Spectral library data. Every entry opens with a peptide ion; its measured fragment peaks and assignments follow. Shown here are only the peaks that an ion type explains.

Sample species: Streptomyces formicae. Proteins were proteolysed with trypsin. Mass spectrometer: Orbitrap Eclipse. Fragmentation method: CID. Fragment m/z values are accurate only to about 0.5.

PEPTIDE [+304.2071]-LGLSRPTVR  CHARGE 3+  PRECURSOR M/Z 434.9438
158.0, 8 y1-NH3 | 175.1, 31 y1 | 236.6, 10 y4²⁺ | 416.3, 64 b5²⁺ | 418.2, 8 b1
429.0, 63 p-H2O³⁺ | 472.3, 80 y4 | 473.3, 11 y4+i | 475.3, 32 b2 | 515.3, 20 b7²⁺
564.9, 100 b8²⁺ | 588.4, 53 b3 | 698.4, 14 y6-NH3
Reliability: secure, 99%